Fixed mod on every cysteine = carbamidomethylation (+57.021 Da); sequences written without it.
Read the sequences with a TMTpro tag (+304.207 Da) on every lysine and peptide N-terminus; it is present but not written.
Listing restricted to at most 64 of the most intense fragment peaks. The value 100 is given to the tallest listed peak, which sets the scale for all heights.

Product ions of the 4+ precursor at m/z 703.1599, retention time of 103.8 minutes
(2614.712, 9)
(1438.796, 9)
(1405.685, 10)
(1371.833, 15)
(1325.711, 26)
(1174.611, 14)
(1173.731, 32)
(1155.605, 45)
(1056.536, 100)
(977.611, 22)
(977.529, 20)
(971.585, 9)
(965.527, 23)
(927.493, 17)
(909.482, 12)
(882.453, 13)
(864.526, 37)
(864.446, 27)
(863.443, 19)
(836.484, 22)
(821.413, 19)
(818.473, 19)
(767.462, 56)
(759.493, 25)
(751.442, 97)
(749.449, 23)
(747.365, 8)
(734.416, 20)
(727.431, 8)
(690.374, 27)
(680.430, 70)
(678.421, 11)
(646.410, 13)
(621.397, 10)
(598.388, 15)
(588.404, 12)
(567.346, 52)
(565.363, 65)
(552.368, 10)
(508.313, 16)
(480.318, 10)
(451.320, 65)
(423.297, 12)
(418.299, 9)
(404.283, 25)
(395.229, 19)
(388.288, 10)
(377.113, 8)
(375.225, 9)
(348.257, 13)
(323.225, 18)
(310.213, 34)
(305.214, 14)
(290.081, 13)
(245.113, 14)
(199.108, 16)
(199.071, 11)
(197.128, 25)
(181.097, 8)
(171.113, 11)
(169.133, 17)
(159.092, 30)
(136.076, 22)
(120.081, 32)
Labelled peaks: 451.32 [y1]; 565.36 [y2]; 751.44 [y3]; 864.53 [y4]; 977.61 [y5]; 1173.73 [y7]; 1371.83 [y9]; 404.28 [b1]; 567.35 [b2]; 680.43 [b3]; 767.46 [b4]; 927.49 [b5]; 1056.54 [b6]; 1155.61 [b7]; 1325.71 [b9]; 1438.80 [b10]; 734.42 [y3-NH3]; 749.45 [b4-H2O]; 909.48 [b5-H2O]; 169.13 [int(PV-CO)]; 171.11 [int(IG)]; 181.10 [int(PT-H2O)]; 197.13 [int(PV)]; 199.11 [int(PT)]; 290.08 [int(CE)]; 310.21 [int(PVL)]; 377.11 [int(SCE)]; 395.23 [int(PTPV)]; 423.30 [int(PVLI)]; 508.31 [int(PTPVL)]; 621.40 [int(PTPVLI)]; 136.08 [Y immonium]; 159.09 [W immonium]; 305.21 [intact tag]
Ranking:
  VYLSCEVIGIPTPVLIWNK (prob. 0.99)
Mass error: -0.1 ppm | Matched intensity: 69% | Bond coverage: 15 of 18 | Protein's organism: Rattus norvegicus | Observed mass: 2808.610 Da

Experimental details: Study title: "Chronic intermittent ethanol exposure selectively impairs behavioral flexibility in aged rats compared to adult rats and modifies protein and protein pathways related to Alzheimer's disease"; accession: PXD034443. The origin of the sample is Rattus norvegicus. Digest: trypsin. What were the spectra measured on? Q Exactive HF.